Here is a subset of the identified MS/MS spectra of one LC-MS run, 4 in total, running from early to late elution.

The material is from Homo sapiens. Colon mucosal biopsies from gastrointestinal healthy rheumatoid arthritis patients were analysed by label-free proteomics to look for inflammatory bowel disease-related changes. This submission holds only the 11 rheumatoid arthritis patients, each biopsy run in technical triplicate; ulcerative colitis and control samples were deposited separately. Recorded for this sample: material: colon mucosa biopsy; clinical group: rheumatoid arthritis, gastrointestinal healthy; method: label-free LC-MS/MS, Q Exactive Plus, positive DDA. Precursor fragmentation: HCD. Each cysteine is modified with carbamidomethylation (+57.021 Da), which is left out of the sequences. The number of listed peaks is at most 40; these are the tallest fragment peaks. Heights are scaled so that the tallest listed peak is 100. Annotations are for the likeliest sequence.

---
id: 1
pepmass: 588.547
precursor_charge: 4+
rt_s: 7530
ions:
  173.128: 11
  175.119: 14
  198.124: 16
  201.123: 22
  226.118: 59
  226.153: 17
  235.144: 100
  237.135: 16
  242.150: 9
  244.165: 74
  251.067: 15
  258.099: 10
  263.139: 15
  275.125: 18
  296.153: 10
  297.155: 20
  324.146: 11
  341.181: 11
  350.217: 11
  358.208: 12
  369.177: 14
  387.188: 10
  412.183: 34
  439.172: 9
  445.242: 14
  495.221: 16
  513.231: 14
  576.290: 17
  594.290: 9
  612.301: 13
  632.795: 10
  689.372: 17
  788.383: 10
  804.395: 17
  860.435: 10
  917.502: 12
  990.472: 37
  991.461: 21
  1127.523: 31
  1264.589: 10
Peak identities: [(244.165, "y2"), (358.208, "y3"), (445.242, "y4"), (576.290, "y5"), (689.372, "y6"), (804.395, "y7"), (990.472, "y8"), (1127.523, "y9"), (1264.589, "y10"), (632.795, "y10²⁺"), (263.139, "b2"), (226.153, "y2-H2O"), (341.181, "y3-NH3"), (235.144, "a2"), (173.128, "internal TV-CO"), (198.124, "internal PQ-CO"), (201.123, "internal TV"), (226.118, "internal PQ"), (237.135, "internal VH"), (275.125, "internal HH"), (297.155, "internal PQA"), (324.146, "internal HW"), (350.217, "internal IVH"), (387.188, "internal ADTV"), (412.183, "internal PQAD"), (439.172, "internal HWD"), (513.231, "internal PQADT"), (612.301, "internal PQADTV")]
Sequence: VYPQADTVIVHHWDIMSNPK isolated at M+1 (prob. 90%)

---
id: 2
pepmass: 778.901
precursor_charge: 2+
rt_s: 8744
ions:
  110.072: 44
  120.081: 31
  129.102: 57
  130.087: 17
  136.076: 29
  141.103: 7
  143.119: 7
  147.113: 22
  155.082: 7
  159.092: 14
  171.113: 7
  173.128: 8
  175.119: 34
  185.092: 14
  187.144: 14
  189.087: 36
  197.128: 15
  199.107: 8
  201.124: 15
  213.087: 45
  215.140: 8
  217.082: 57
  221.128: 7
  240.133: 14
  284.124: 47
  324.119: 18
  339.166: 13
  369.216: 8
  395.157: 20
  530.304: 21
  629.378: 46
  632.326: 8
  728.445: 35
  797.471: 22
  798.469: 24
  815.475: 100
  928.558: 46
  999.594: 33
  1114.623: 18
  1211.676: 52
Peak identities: [(175.119, "y1"), (530.304, "y4"), (629.378, "y5"), (728.445, "y6"), (815.475, "y7"), (928.558, "y8"), (999.594, "y9"), (1114.623, "y10"), (1211.676, "y11"), (217.082, "b2"), (189.087, "a2"), (173.128, "internal LS-CO"), (185.092, "internal PD-CO"), (201.124, "internal LS"), (213.087, "internal PD"), (284.124, "internal PDA")]
Sequence: SEEPDALSVVNQLR (prob. 99%)

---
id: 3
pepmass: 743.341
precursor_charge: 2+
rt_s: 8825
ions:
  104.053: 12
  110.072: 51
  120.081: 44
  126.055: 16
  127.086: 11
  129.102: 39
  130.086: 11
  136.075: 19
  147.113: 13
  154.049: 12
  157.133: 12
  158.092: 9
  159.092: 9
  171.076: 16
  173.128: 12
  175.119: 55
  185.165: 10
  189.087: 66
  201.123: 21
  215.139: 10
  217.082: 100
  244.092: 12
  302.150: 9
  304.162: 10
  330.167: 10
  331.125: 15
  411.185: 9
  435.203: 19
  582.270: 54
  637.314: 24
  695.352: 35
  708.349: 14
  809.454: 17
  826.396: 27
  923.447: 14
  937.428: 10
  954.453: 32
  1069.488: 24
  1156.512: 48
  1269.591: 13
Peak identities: [(175.119, "y1"), (304.162, "y2"), (435.203, "y3"), (582.270, "y4"), (695.352, "y5"), (826.396, "y6"), (954.453, "y7"), (1069.488, "y8"), (1156.512, "y9"), (1269.591, "y10"), (217.082, "b2"), (330.167, "b3"), (158.092, "y1-NH3"), (937.428, "y7-NH3"), (189.087, "a2"), (173.128, "internal LS-CO"), (201.123, "internal LS"), (244.092, "internal DQ"), (331.125, "internal SDQ"), (104.053, "immonium M"), (120.081, "immonium F")]
Sequence: SELSDQMIFMER (prob. 99%)

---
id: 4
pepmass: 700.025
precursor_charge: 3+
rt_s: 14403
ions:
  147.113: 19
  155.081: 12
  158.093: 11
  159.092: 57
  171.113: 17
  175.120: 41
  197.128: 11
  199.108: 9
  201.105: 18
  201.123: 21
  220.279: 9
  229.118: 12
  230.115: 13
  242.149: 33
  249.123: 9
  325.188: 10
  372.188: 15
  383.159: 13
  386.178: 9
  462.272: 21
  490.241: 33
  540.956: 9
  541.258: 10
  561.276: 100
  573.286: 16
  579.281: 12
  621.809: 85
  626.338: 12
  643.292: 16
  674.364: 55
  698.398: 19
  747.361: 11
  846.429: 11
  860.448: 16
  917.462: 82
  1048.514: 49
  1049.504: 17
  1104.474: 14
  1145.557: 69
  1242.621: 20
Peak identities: [(175.120, "y1"), (490.241, "y3"), (561.276, "y4"), (674.364, "y5"), (860.448, "y6"), (917.462, "y7"), (1048.514, "y8"), (1145.557, "y9"), (573.286, "y9²⁺"), (1242.621, "y10"), (621.809, "y10²⁺"), (229.118, "b2"), (158.093, "y1-NH3"), (383.159, "b4-NH3"), (201.123, "a2"), (171.113, "internal GL"), (199.108, "internal TP"), (230.115, "internal QT"), (242.149, "internal LQ"), (159.092, "immonium W")]
Sequence: LDNGLLQTPPMGWLAWER isolated at M+1 (prob. 85%)